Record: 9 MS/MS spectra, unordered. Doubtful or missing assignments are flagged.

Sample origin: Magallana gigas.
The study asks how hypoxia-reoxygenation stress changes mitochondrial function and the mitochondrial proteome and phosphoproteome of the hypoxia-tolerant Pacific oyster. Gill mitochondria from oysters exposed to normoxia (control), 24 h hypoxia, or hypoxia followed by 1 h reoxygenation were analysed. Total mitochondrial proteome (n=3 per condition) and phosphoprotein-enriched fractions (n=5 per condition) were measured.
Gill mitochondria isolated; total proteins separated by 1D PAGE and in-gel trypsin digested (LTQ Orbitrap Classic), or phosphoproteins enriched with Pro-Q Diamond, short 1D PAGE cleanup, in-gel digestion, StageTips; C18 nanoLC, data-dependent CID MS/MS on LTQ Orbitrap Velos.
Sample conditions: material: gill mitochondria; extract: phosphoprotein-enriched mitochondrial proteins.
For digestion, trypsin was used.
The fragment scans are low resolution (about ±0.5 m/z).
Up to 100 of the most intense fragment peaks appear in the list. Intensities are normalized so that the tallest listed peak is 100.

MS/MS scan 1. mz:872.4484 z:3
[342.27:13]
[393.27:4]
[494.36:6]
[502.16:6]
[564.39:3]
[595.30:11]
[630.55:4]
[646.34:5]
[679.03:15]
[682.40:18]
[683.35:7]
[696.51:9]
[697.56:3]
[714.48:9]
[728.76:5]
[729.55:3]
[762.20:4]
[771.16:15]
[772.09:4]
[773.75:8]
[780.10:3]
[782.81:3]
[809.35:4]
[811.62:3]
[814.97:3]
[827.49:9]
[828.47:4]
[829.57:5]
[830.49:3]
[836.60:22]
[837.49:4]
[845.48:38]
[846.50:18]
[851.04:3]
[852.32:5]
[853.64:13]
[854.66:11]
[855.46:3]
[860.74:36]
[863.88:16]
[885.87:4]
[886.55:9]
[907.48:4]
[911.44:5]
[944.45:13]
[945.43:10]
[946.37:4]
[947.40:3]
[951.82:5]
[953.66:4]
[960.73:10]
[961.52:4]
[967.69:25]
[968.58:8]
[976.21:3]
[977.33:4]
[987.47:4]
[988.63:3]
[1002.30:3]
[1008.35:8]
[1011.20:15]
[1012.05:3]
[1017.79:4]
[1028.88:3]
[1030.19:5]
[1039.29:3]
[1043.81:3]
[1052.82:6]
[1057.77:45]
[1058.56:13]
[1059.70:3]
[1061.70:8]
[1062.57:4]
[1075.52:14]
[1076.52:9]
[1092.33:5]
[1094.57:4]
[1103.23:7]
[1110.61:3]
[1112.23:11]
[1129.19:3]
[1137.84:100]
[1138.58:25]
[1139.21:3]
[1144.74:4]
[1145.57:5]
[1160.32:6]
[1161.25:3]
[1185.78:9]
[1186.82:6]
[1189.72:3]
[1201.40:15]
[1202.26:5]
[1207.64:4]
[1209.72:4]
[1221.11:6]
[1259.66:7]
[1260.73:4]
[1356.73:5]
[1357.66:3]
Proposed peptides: no reliable match

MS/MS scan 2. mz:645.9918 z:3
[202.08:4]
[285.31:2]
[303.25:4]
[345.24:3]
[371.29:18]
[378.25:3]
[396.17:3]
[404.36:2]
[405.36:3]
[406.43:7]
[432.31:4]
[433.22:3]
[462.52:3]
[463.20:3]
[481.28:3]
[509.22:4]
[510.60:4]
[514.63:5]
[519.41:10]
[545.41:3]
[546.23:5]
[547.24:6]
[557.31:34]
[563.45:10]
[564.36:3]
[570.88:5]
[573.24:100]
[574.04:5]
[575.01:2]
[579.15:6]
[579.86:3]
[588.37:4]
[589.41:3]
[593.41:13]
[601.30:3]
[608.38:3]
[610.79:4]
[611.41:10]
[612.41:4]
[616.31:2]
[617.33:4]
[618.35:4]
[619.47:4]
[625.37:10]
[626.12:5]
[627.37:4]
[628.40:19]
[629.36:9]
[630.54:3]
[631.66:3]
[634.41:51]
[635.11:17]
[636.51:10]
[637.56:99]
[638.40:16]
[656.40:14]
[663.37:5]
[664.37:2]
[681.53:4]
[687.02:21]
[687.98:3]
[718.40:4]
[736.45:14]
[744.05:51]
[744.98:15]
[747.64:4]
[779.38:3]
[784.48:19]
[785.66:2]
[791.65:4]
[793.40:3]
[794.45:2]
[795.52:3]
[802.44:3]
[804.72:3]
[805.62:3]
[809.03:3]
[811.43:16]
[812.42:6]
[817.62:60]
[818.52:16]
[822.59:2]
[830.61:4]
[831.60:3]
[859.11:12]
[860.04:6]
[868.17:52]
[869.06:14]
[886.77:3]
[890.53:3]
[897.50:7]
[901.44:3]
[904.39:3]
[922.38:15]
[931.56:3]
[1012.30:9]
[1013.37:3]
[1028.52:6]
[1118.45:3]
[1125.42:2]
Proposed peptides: {"SNTFNVPGVEEHAFFLK": "95%"}
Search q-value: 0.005
Order not fixed by the main ion series: S1-N2, P7-H12, A13-K17
Ion assignments: 202.08 is b2; 303.25 is b3; 625.37 is y5; 628.40 is y11-18^2; 637.56 is y11^2; 656.40 is b12^2; 663.37 is b6; 664.37 is b6 isotope; 687.02 is y12^2; 744.05 is y13^2; 817.62 is y14^2; 859.11 is y15-18^2; 868.17 is y15^2

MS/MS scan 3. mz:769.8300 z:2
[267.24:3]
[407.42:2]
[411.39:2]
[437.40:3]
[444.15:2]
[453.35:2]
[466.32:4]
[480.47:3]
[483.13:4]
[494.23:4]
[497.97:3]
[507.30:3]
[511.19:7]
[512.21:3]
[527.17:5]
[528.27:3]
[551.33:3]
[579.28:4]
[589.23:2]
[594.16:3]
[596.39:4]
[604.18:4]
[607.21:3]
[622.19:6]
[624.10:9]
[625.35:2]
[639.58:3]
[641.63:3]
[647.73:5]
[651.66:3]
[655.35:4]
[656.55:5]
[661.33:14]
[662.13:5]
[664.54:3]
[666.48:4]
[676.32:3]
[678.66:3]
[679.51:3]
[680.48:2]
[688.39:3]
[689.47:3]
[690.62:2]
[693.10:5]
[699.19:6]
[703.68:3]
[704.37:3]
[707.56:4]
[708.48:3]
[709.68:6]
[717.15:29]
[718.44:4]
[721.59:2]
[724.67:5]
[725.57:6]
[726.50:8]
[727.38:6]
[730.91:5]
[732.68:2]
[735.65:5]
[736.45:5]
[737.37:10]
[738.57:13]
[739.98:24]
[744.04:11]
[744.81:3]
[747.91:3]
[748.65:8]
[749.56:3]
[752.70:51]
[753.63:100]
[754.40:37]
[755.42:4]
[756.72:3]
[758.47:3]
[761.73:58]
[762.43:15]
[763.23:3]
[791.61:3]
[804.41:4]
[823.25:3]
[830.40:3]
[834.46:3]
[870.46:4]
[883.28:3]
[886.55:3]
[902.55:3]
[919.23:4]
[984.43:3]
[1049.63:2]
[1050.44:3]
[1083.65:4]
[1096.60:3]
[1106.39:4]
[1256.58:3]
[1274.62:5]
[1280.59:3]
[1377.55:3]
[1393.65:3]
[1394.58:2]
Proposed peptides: no reliable match

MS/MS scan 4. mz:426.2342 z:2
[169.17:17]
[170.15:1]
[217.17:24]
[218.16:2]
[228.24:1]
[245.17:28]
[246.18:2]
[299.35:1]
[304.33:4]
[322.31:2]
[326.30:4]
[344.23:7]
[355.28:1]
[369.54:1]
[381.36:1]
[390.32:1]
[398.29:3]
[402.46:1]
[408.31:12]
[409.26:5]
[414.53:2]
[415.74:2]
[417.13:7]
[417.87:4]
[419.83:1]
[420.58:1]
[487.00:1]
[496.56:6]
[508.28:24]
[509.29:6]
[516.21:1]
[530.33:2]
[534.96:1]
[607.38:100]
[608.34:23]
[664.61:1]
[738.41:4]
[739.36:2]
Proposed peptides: {"LTEVFSR": "35%", "none of these": "65%"}
Ion assignments: 245.17 is y2-17; 326.30 is b3-18; 344.23 is b3; 508.28 is y4; 509.29 is y4 isotope; 738.41 is y6; 739.36 is y6 isotope

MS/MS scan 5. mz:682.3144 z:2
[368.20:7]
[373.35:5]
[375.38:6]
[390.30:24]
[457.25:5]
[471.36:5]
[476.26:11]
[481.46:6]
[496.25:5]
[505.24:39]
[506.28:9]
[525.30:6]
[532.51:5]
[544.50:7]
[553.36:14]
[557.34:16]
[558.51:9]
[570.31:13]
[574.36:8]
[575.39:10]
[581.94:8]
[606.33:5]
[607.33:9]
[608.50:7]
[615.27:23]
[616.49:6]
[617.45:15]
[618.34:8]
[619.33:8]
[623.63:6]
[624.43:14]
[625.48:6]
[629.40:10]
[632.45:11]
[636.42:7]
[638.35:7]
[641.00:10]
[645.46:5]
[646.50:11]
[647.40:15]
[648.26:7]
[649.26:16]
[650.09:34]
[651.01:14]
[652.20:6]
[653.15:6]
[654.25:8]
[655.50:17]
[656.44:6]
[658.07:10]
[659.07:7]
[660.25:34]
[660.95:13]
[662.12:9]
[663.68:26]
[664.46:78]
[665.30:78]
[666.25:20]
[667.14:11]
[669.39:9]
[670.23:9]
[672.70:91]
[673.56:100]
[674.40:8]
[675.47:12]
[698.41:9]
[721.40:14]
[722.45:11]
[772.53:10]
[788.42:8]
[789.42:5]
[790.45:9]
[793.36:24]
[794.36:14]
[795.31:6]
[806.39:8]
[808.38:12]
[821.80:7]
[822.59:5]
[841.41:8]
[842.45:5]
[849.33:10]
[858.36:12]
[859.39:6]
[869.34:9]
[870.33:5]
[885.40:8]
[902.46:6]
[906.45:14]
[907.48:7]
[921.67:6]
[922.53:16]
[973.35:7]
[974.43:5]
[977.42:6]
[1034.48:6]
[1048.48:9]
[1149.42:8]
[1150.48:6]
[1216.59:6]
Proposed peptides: no reliable match

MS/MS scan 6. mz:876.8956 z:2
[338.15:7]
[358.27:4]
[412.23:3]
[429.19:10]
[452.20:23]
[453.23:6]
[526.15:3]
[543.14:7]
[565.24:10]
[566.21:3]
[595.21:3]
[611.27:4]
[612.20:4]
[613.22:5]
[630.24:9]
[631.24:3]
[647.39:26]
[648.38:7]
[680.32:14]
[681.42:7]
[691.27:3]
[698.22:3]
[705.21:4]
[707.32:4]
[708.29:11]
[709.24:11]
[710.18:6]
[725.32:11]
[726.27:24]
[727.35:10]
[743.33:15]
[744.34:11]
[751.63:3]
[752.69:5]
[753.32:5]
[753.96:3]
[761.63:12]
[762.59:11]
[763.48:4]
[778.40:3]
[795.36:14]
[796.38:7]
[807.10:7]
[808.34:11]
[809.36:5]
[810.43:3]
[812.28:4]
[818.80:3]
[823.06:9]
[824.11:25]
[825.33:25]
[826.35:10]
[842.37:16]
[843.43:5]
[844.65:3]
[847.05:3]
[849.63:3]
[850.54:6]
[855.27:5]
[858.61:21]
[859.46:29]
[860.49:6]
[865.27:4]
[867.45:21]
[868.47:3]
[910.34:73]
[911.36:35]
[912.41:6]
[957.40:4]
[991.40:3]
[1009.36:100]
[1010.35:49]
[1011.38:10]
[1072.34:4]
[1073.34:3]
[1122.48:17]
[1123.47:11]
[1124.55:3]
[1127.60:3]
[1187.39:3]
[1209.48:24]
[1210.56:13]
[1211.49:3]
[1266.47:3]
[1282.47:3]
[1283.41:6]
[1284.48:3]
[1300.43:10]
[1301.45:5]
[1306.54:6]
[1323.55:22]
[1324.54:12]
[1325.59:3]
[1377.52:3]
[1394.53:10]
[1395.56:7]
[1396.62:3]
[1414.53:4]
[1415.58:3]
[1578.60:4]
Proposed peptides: not identified

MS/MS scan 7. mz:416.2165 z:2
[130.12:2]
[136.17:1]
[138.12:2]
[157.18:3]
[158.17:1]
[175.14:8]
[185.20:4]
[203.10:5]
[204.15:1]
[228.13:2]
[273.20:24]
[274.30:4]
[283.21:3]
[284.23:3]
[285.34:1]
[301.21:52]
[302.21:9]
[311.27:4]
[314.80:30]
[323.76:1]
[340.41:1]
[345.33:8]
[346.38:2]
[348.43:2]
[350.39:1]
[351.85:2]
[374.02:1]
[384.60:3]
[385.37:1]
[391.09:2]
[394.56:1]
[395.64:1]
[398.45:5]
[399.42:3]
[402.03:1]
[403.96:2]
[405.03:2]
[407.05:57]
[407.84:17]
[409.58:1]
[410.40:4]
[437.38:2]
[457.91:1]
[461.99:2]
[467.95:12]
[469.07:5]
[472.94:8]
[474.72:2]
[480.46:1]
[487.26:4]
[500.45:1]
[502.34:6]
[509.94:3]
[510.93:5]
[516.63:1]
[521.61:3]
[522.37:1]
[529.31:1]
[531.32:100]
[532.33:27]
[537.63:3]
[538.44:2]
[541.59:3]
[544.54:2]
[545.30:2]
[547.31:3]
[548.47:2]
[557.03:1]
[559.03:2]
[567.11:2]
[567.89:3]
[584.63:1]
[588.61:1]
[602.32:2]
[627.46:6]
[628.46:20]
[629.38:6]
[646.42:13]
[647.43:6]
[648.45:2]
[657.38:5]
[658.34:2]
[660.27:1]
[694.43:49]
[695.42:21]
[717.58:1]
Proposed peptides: not identified

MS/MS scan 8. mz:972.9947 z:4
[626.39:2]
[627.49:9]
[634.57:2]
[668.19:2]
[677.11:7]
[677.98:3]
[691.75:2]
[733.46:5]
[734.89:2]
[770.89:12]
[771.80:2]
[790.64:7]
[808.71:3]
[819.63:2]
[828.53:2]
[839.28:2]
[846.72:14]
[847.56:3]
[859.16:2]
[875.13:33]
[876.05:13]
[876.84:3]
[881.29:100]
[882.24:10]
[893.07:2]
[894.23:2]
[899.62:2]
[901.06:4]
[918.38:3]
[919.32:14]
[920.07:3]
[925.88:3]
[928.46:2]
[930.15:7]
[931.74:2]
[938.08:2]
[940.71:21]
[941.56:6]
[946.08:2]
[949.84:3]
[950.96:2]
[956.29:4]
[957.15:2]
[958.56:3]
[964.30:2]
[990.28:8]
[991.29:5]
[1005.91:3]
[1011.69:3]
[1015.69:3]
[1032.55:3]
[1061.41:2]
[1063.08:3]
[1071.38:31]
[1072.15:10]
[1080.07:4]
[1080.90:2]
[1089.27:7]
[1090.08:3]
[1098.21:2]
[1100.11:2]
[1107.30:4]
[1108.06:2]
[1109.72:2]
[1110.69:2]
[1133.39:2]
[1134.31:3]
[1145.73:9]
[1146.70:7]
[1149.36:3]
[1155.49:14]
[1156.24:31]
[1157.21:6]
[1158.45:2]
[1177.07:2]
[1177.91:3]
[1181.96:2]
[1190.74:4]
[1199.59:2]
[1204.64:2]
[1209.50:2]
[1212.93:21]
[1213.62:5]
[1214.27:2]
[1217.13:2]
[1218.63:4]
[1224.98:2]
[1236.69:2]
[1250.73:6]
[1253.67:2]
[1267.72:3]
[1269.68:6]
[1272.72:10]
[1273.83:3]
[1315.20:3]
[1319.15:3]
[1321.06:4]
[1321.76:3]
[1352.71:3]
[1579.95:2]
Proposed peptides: no reliable match

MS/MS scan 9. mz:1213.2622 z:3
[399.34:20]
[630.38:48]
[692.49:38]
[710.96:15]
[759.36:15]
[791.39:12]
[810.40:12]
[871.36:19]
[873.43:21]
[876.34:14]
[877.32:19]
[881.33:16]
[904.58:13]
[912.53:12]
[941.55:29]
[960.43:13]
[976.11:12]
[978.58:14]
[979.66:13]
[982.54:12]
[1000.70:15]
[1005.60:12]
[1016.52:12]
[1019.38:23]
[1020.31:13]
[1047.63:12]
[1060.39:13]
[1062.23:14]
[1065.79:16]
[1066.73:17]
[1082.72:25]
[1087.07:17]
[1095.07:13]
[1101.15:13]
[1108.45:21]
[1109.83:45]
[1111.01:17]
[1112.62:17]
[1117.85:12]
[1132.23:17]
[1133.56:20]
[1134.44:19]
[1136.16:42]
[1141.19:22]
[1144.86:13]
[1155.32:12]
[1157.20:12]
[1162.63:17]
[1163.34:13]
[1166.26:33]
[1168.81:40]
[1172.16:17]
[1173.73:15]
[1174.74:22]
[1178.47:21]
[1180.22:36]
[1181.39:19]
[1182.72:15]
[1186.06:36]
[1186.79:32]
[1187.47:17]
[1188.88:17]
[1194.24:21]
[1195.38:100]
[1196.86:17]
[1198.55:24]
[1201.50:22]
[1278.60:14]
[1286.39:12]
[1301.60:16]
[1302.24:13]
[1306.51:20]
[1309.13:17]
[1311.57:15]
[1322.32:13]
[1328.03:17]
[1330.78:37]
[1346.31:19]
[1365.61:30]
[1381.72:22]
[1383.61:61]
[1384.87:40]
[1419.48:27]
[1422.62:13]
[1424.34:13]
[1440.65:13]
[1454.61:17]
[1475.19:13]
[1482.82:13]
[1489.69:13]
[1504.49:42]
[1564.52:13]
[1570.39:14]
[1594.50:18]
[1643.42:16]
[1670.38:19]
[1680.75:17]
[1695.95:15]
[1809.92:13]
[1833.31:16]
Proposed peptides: unassigned